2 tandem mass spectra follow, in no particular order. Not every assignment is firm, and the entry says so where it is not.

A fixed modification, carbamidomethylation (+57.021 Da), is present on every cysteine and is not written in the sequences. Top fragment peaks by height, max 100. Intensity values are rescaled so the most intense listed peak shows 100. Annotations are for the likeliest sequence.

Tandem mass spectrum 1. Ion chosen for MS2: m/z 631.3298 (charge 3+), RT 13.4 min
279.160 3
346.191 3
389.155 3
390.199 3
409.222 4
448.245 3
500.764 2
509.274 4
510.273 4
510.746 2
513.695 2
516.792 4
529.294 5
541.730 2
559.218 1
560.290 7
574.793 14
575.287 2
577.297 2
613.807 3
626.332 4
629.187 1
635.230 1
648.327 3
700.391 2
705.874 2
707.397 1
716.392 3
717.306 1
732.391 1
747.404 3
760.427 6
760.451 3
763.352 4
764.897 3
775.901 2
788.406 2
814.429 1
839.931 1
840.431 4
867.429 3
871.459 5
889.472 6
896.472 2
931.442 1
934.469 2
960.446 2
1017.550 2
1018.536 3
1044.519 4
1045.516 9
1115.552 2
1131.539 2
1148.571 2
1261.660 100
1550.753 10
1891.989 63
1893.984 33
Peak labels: -
Best hit: not identified

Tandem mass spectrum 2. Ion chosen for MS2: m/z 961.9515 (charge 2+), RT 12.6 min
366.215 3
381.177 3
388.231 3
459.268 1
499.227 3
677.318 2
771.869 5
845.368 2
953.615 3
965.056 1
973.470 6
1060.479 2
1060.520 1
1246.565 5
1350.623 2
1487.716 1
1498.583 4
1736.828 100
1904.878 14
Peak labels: -
Best hit: unassigned

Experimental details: Protein cleavage by trypsin. The instrument used was Q Exactive.